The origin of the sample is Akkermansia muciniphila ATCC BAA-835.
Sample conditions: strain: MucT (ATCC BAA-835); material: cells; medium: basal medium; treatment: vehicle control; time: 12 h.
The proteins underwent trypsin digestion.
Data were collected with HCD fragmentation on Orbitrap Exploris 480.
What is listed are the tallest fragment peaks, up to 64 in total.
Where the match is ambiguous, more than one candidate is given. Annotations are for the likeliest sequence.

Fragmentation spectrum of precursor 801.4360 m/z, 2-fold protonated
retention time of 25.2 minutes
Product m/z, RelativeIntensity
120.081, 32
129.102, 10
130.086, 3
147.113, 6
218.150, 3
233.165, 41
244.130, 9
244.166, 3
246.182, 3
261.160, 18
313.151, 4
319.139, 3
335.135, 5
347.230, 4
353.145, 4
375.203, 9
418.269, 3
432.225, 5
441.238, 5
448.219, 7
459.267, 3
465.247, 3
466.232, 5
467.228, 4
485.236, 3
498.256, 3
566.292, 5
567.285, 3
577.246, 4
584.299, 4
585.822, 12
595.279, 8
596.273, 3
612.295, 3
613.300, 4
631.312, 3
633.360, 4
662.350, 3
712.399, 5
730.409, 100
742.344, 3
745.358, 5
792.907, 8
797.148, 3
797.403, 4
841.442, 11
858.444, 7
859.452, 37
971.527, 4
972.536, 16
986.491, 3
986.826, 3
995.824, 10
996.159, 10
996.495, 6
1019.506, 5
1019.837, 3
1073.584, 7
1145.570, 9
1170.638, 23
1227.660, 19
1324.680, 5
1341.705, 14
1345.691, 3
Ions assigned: {"120.081": "immonium F", "129.102": "y1-18", "130.086": "y1-17", "147.113": "y1", "233.165": "a2", "246.182": "y2", "261.160": "b2", "313.151": "internal PGGT", "347.230": "y3", "375.203": "b3", "418.269": "y4", "432.225": "b4", "441.238": "internal PTLE", "485.236": "internal PGGTAT", "585.822": "y12(2+)", "613.300": "b6-17", "633.360": "y7", "662.350": "y14-18(2+)", "712.399": "y8-18", "730.409": "y8", "841.442": "y9-18", "859.452": "y9", "972.536": "y10", "1073.584": "y11", "1170.638": "y12", "1227.660": "y13", "1324.680": "y14-17", "1341.705": "y14"}
Candidates, best first:
* FINGPTLEPGGTATVK: 90%
Chemical formula: C72H116N18O23
Calculated monoisotopic mass: 1600.8461 Da
Precursor error: +7.1 ppm
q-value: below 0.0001
Source protein: Alpha-1,3-galactosidase B (glaB, B2UNU8)
Measured neutral mass: 1600.857 Da
Order not fixed by the main ion series: F1-I2, G10-T12